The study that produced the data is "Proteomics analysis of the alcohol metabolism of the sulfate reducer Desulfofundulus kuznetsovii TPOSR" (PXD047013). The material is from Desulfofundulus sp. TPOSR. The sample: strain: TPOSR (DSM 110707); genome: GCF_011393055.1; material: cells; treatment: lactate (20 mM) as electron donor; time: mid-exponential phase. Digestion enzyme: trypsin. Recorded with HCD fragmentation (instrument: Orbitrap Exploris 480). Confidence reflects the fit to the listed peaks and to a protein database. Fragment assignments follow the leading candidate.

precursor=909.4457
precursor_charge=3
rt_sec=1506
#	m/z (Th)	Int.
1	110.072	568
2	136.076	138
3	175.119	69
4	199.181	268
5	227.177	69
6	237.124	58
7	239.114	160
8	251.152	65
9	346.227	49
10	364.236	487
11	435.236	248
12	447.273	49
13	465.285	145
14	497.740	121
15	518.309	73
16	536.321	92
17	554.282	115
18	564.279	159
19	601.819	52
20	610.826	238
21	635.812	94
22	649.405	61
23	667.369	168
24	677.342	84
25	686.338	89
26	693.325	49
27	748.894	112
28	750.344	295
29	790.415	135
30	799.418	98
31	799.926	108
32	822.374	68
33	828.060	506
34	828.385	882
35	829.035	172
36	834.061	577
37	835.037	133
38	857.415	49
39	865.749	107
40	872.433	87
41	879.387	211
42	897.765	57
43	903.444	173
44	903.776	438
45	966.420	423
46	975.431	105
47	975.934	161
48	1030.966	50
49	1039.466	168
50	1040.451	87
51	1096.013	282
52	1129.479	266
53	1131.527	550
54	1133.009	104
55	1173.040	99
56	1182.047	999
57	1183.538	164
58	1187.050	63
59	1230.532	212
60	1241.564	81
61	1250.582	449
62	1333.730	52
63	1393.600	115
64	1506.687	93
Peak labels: -
Candidates: unknown
Measured neutral mass: 2725.315 Da